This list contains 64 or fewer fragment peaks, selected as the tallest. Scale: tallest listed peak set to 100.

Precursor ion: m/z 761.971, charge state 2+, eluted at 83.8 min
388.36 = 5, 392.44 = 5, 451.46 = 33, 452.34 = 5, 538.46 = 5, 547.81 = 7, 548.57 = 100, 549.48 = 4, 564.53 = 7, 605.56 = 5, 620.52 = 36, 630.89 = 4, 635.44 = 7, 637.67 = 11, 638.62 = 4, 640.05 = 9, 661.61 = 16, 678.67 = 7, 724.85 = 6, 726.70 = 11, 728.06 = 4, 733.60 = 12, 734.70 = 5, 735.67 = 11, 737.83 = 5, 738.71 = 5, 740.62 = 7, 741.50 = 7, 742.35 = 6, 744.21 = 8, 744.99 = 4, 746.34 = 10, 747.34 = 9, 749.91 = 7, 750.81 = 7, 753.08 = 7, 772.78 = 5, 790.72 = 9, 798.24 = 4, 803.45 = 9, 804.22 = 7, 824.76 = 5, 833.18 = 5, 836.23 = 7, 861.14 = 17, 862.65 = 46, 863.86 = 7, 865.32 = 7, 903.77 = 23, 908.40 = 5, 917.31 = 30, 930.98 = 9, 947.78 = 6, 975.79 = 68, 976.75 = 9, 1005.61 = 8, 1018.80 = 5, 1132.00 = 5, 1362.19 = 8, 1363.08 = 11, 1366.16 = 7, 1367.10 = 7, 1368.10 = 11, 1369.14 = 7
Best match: [TMTpro]-SLDIEIPK[TMTpro] (confidence 99%)
Modifications: a TMTpro tag on the N-terminus and a TMTpro tag on K8
Elemental formula: C57[13C]14H121N11[15N]4O20
Calculated monoisotopic mass: 1521.9263 Da
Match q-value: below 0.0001
Source protein: Protein arginine N-methyltransferase 9 (PRMT9, Q6P2P2)
Residues: 236-243
Species: Homo sapiens
Order taken from the database: none
Fragment ions:
392.44	b1
451.46	y1
452.34	y1 M+1
548.57	y2
549.48	y2 M+1
620.52	b3
661.61	y3
733.60	b4
734.70	b4 M+1
753.08	precursor-H2O++
790.72	y4
862.65	b5
903.77	y5
975.79	b6
976.75	b6 M+1
1018.80	y6
1132.00	y7

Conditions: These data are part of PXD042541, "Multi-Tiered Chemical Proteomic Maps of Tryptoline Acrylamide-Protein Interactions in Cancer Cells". Biological source: Homo sapiens. Experimental condition: strain: Ramos; material: cells. Proteolysis: trypsin. For these spectra the fragmentation method was CID. Fragments were measured at unit resolution, so match them within 0.5 m/z.